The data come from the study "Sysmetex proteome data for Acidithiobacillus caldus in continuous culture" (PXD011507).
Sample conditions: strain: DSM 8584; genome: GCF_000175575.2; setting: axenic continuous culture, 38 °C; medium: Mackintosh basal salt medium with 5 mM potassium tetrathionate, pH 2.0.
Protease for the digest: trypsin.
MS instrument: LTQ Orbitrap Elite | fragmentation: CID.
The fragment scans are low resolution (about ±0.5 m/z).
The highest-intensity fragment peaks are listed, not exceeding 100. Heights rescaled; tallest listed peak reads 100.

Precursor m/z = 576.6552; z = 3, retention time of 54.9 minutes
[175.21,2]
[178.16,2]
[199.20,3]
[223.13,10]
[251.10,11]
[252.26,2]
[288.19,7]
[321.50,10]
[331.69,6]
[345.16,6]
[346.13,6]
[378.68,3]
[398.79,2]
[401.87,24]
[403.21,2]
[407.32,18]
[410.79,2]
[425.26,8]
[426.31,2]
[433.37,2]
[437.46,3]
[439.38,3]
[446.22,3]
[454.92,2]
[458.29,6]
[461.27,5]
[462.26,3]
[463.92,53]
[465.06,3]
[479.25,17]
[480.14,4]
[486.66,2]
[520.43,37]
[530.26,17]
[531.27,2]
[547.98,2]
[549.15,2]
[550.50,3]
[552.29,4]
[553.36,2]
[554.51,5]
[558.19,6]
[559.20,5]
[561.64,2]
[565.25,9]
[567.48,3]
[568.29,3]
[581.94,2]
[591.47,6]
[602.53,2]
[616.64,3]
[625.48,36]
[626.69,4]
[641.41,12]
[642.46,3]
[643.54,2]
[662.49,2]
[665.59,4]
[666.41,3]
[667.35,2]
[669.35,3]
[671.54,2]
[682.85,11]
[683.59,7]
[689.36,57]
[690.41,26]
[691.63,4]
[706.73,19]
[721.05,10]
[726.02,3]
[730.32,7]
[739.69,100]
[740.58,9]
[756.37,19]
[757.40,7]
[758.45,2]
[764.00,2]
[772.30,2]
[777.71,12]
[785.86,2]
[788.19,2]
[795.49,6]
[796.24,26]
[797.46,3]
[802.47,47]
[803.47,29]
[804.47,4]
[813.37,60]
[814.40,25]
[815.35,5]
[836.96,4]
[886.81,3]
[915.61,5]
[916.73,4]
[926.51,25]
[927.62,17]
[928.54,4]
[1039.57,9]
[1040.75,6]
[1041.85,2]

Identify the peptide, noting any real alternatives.
* HIIDPILIGDSEHIR 99%

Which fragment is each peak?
[(223.13, "a2"), (251.10, "b2"), (288.19, "y2"), (401.87, "b7++"), (407.32, "y7++"), (425.26, "y3"), (426.31, "y3 M+1"), (458.29, "b8++"), (461.27, "b4-H2O"), (463.92, "y8++"), (479.25, "b4"), (480.14, "b4 M+1"), (520.43, "y9++"), (625.48, "y11++"), (641.41, "y5"), (642.46, "y5 M+1"), (682.85, "y12++"), (689.36, "b6"), (690.41, "b6 M+1"), (721.05, "b13++"), (739.69, "y13++"), (756.37, "y6"), (757.40, "y6 M+1"), (777.71, "b14++"), (796.24, "y14++"), (802.47, "b7"), (803.47, "b7 M+1"), (813.37, "y7"), (814.40, "y7 M+1"), (915.61, "b8"), (926.51, "y8"), (927.62, "y8 M+1"), (1039.57, "y9"), (1040.75, "y9 M+1")]

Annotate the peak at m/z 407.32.
The peak at m/z 407.32 is the ion y7++, which here means the last 7 residues (GDSEHIR), charge 2+.

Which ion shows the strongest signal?
m/z 739.69 is due to y13++, that is, the last 13 residues (IDPILIGDSEHIR), charge 2+.

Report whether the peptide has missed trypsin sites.
No.

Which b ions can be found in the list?
b2, b4, b6, b7, b8, b13 and b14.